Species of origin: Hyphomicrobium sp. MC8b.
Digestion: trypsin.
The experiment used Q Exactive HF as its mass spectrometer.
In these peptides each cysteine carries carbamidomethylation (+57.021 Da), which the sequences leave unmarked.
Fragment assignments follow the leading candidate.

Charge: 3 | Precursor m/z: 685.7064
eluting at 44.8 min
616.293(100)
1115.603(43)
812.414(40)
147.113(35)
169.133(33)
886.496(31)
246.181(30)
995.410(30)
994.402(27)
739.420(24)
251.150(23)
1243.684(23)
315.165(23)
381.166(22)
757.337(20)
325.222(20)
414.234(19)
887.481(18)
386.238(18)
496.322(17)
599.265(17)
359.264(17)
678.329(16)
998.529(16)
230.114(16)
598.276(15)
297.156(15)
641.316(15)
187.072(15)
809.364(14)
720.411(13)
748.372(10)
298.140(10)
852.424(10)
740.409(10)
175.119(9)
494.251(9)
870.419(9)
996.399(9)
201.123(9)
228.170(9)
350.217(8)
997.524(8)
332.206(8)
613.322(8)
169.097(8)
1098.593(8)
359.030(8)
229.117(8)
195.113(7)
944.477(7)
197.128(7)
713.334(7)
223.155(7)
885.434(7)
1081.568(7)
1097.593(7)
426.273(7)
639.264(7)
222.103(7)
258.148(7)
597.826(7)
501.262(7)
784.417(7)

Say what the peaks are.
y1 = 147.113; b2-NH3 = 169.097; int. PV-CO = 169.133; int. GE = 187.072; int. PV = 197.128; int. EV-CO = 201.123; int. HL-CO = 223.155; y2-H2O = 228.170; int. EV = 229.117; int. TQ = 230.114; y2 = 246.181; int. HL = 251.150; b3-H2O = 297.156; b3-NH3 = 298.140; b3 = 315.165; int. PVK = 325.222; int. HLV = 350.217; y3 = 359.264; int. GWH = 381.166; a4 = 386.238; b4 = 414.234; int. PVKT = 426.273; int. GWHL = 494.251; y4 = 496.322; b5 = 501.262; b6-H2O = 598.276; b6-NH3 = 599.265; b6 = 616.293; b7 = 713.334; y12^2+ = 720.411; y6 = 739.420; a8 = 784.417; b8 = 812.414; y7 = 886.496; y8-NH3 = 997.524; y9-H2O = 1097.593; y9-H2O isotope = 1098.593; y9 = 1115.603; y10 = 1243.684

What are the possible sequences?
KGEVSDPVKTQFGWHLVK - very high

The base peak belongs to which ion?
m/z 616.293 = b6; the first 6 residues (KGEVSD), charge 1+.

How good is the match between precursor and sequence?
The error is +1.2 ppm relative to the theoretical m/z of 685.7056.